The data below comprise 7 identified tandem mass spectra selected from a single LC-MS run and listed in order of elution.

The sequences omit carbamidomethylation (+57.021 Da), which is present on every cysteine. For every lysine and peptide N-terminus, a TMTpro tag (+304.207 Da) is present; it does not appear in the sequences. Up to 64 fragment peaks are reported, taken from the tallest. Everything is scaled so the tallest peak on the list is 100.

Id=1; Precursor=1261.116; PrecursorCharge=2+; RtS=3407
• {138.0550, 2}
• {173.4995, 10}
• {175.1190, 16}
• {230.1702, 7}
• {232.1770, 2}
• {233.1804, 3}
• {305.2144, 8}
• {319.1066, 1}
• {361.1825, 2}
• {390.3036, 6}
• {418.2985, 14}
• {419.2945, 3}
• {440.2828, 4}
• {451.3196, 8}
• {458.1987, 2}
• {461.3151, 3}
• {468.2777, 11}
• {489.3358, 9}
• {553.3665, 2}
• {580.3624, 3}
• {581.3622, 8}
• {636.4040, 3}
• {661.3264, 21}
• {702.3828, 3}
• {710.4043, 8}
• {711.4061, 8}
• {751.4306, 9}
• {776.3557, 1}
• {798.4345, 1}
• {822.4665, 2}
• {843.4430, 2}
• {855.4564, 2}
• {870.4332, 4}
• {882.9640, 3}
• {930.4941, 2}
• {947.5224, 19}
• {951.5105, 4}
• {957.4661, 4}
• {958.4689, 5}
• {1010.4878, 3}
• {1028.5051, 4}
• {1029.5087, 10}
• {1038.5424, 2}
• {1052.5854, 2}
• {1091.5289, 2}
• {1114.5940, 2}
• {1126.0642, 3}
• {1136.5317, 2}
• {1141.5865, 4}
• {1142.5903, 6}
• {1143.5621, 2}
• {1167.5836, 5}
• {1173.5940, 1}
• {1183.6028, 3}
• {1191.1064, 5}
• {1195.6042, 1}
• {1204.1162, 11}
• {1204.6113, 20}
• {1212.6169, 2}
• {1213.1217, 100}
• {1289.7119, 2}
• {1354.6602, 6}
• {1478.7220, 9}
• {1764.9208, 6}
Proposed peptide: IAFDAESEPNNSSGSMEK, probability 99%
Interpreted peaks: 418.2985 b1, 751.4306 b4, 489.3358 b2, 711.4061 y3, 305.2144 tag ion, 451.3196 y1, 1354.6602 y10, 390.3036 a1, 1167.5836 b8, 951.5105 b6, 580.3624 y2, 636.4040 b3, 855.4564 y5, 1038.5424 b7, 1143.5621 y8, 822.4665 b5, 798.4345 y4

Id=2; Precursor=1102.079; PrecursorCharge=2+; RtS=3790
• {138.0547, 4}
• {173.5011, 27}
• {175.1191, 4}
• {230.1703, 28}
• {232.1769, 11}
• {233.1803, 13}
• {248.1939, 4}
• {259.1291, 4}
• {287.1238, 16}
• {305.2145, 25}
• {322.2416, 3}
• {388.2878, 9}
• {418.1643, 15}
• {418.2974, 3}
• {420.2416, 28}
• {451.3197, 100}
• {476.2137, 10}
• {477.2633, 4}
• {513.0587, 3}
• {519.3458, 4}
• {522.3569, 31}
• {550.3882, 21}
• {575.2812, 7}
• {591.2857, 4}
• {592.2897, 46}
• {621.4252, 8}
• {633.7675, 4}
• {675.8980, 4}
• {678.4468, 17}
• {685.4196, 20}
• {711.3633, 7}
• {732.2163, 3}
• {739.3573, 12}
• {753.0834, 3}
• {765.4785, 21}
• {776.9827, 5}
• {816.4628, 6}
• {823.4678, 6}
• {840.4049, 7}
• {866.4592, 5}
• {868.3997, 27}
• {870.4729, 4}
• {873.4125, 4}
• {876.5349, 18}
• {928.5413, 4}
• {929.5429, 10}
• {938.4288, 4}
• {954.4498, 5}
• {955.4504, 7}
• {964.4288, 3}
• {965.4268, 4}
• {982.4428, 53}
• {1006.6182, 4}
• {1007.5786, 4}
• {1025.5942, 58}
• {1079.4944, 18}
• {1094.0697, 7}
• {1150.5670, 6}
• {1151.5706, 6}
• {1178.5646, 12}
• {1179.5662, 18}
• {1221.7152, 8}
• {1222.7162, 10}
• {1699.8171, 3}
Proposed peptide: DGDFENPVPYSGAVK, probability 99%
Interpreted peaks: 451.3197 y1, 1025.5942 y7, 982.4428 b6, 592.2897 b3, 420.2416 b1, 868.3997 b5, 305.2145 tag ion, 765.4785 y5, 550.3882 y2, 1079.4944 b7, 678.4468 y4, 739.3573 b4, 1178.5646 b8, 1222.7162 y9 isotope, 476.2137 PYSGA internal, 1221.7152 y9, 621.4252 y3, 711.3633 a4, 575.2812 PYSGAV internal, 840.4049 a5, 1150.5670 a8, 1151.5706 a8 isotope, 954.4498 a6, 965.4268 b6-H2O isotope, 928.5413 y6, 477.2633 b2, 1007.5786 y7-H2O, 964.4288 b6-H2O

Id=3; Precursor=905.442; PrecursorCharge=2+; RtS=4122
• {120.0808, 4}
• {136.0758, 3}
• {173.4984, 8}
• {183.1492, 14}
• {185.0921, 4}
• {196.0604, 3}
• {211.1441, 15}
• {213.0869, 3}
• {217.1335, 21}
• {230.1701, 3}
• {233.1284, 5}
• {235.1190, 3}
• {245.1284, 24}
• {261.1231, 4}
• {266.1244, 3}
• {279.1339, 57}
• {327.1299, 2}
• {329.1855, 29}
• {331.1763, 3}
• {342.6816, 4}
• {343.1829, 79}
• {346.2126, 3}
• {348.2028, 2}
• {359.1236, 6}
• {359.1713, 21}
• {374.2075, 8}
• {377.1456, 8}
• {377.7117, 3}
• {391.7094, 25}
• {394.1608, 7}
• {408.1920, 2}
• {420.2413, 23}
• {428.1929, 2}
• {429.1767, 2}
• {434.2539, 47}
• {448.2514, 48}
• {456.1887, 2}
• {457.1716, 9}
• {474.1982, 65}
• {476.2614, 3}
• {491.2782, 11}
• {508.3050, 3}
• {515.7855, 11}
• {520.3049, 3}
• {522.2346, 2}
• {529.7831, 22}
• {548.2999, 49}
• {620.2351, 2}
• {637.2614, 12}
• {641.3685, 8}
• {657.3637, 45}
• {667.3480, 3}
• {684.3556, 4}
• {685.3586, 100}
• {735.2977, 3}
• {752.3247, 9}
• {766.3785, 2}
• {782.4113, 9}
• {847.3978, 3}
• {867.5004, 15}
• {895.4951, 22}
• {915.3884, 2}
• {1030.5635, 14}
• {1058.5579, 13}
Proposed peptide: DAGHPLYPFNDPY, probability 99%
Interpreted peaks: 685.3586 b4, 474.1982 PFND internal, 279.1339 y2, 548.2999 b3, 448.2514 b6^2, 657.3637 a4, 245.1284 PF internal, 420.2413 b1, 529.7831 b7^2, 895.4951 b6, 217.1335 PF-CO internal, 359.1713 PFN internal, 867.5004 a6, 211.1441 PL internal, 1030.5635 a7, 183.1492 PL-CO internal, 1058.5579 b7, 637.2614 y5-H2O, 491.2782 b2, 782.4113 b5, 752.3247 y6, 377.1456 FND internal, 374.2075 PLY internal, 394.1608 y3, 185.0921 DP-CO internal, 120.0808 Imm-F, 261.1231 y2-H2O, 667.3480 b4-H2O, 213.0869 DP internal, 266.1244 AGH internal, 735.2977 y6-NH3, 136.0758 Imm-Y, 235.1190 HP internal, 520.3049 a3, 408.1920 YPF internal, 915.3884 y7, 522.2346 YPFN internal, 766.3785 b11^2, 348.2028 HPL internal, 327.1299 NDP internal

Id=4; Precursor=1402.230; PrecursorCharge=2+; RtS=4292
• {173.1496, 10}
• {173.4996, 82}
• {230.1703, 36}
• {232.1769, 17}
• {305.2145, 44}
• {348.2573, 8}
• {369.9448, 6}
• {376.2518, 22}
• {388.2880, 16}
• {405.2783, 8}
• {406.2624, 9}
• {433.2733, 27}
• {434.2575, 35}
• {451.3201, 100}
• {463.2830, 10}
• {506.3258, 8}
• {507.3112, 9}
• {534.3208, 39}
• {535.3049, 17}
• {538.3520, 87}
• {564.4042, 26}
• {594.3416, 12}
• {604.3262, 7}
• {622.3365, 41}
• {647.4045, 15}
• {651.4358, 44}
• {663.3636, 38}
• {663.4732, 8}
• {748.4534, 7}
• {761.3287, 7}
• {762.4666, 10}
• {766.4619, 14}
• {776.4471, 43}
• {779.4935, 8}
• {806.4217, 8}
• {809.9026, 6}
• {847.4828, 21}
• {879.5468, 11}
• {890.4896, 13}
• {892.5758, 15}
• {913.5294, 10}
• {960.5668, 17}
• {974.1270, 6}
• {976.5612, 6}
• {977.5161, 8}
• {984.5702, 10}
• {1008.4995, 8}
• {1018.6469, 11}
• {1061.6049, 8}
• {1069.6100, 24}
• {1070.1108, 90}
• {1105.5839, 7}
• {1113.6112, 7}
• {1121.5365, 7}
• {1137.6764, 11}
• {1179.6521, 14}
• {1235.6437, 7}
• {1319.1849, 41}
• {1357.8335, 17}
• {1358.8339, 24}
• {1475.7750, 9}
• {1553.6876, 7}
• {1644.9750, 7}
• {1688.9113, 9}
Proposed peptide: ETSPSSNNSSEELSSALQLSK, probability 99%
Interpreted peaks: 451.3201 y1, 538.3520 y2, 305.2145 tag ion, 651.4358 y3, 622.3365 b3, 434.2575 b1, 535.3049 b2, 892.5758 y5, 594.3416 a3, 1137.6764 y8, 762.4666 y4-NH3, 507.3112 a2, 406.2624 a1, 779.4935 y4, 806.4217 b5, 604.3262 b3-H2O, 1121.5365 b8, 1553.6876 b12

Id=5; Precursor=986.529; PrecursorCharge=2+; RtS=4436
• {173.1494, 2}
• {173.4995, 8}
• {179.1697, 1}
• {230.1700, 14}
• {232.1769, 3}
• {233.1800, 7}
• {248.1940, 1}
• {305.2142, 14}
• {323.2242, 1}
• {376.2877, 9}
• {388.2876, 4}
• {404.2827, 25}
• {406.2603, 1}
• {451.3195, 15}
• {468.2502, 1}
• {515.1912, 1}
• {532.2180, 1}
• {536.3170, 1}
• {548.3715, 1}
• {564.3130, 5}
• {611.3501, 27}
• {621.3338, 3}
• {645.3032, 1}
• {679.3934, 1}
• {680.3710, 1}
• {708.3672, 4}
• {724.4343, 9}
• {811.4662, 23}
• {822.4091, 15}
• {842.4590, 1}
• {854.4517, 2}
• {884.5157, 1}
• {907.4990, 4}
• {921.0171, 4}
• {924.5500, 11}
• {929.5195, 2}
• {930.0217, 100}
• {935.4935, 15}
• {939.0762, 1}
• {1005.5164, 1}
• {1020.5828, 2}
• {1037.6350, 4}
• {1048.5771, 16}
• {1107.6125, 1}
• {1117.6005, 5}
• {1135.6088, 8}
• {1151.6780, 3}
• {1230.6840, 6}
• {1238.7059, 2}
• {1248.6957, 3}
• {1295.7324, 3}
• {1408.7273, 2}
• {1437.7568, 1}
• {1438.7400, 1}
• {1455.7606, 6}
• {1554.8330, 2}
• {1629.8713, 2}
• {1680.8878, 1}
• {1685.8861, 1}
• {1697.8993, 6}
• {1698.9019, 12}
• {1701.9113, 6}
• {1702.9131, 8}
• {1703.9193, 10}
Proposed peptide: TTTAYYIGWCK, probability 90%
Interpreted peaks: 611.3501 y2, 451.3195 y1, 305.2142 tag ion, 854.4517 y4, 406.2603 b1, 842.4590 b5, 679.3934 b4, 1005.5164 b6

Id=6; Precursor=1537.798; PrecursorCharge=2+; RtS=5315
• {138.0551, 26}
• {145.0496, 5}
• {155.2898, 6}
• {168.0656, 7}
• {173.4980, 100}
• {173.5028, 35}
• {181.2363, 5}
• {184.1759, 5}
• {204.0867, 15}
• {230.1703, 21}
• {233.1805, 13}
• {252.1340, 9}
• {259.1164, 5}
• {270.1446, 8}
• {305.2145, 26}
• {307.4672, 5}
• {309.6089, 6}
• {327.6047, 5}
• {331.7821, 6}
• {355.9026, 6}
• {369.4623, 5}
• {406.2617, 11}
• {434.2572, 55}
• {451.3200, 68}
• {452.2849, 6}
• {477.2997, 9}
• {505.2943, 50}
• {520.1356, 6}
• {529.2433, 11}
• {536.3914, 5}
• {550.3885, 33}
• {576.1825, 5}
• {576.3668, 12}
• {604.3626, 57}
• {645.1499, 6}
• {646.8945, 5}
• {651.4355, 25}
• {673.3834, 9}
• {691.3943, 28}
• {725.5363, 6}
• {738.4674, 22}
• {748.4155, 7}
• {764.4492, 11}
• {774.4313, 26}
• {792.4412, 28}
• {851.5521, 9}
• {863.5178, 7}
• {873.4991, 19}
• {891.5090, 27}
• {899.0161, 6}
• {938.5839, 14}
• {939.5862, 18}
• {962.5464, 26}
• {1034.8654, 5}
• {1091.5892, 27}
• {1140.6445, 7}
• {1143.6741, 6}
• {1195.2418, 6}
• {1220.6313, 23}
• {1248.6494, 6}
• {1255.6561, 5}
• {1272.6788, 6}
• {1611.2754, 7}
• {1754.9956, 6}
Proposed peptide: EAVSTVAEEPATMQWSDSLSTVK, probability 99%
Interpreted peaks: 451.3200 y1, 604.3626 b3, 434.2572 b1, 505.2943 b2, 550.3885 y2, 691.3943 b4, 792.4412 b5, 891.5090 b6, 1091.5892 b8, 305.2145 tag ion, 774.4313 b5-H2O, 962.5464 b7, 651.4355 y3, 1220.6313 b9, 738.4674 y4, 873.4991 b6-H2O, 938.5839 y6, 576.3668 a3, 406.2617 a1, 529.2433 PATMQ internal, 764.4492 a5, 851.5521 y5, 252.1340 PAT-H2O internal, 477.2997 a2, 673.3834 b4-H2O, 270.1446 PAT internal, 1140.6445 y8, 863.5178 a6

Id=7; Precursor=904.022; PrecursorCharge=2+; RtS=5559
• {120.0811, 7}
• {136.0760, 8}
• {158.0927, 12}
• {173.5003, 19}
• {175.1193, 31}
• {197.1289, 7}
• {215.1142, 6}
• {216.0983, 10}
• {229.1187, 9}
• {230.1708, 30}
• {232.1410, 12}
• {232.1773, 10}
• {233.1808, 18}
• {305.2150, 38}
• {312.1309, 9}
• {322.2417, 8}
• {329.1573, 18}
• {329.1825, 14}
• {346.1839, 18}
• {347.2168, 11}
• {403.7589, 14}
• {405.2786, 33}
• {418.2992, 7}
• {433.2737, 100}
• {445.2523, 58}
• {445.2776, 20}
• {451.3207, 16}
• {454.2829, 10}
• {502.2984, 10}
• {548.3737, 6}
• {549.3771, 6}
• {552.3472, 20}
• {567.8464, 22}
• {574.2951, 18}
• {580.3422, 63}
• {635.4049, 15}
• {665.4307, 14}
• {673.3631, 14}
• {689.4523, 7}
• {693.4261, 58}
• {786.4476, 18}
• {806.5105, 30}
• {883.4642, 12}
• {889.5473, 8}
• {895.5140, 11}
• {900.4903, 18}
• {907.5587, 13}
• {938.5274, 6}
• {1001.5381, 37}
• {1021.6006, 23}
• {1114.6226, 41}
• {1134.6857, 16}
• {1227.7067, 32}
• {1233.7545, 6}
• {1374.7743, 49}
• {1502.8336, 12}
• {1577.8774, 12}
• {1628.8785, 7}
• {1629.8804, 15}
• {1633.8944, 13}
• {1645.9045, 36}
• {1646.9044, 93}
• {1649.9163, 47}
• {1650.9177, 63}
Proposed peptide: QFLLTNLVEVNGR, probability 99%
Interpreted peaks: 433.2737 b1, 580.3422 b2, 445.2523 y4, 693.4261 b3, 1374.7743 y12, 1114.6226 y10, 305.2150 tag ion, 1001.5381 y9, 405.2786 a1, 1227.7067 y11, 175.1193 y1, 806.5105 b4, 1021.6006 b6, 552.3472 a2, 329.1573 y3-NH3, 900.4903 y8, 346.1839 y3, 574.2951 y5, 786.4476 y7, 1134.6857 b7, 329.1825 LTN internal, 673.3631 y6, 665.4307 a3, 907.5587 b5, 883.4642 y8-NH3, 232.1410 y2, 158.0927 y1-NH3, 895.5140 precursor-NH3^2, 216.0983 TN internal, 229.1187 VE internal, 889.5473 b5-H2O, 120.0811 Imm-F, 1233.7545 b8, 215.1142 y2-NH3

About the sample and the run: Derived from Rattus norvegicus. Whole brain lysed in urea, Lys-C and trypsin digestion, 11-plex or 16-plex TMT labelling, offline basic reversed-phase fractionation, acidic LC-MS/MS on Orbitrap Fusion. Sample details: material: whole brain. Cleavage enzyme: trypsin. Instrument: Orbitrap Fusion; fragmentation: HCD.